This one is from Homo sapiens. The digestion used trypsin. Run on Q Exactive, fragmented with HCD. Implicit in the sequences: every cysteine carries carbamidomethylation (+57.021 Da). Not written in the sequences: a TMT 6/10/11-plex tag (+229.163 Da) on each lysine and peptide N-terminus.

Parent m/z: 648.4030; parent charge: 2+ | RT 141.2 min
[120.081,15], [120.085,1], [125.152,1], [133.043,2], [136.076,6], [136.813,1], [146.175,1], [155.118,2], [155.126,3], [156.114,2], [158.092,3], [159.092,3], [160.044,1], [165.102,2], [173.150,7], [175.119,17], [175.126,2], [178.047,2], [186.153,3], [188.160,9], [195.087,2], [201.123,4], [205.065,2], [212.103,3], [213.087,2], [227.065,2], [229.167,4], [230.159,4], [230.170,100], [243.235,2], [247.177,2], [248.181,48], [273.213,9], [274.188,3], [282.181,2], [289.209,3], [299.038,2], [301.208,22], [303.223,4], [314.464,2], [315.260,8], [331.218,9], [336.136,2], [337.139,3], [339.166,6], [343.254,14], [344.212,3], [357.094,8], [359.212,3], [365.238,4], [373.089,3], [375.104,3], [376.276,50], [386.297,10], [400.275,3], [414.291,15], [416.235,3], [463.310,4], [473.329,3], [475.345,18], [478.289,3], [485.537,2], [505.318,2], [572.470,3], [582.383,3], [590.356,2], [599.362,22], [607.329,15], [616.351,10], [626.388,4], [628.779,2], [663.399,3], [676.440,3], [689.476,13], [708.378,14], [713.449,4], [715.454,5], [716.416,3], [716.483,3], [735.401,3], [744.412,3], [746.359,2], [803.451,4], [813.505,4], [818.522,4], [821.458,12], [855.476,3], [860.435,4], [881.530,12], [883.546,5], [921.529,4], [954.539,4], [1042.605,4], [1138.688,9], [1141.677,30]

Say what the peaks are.
376.276 is y(1) +K; 475.345 is y(2) +V; 689.476 is y(4) +TI; 818.522 is y(5) +E; 331.218 is b(1) +T; 478.289 is b(2) +F; 607.329 is b(3) +E; 708.378 is b(4) +T; 821.458 is b(5) +I; 803.451 is b(5)-18; 303.223 is a(1); 120.081 is imm(F); 230.170 is tag ion

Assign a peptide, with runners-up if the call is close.
TFETIVK - probable, 90%

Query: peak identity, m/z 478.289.
That peak, m/z 478.289, is b(2): the first 2 residues (TF), charge 1+.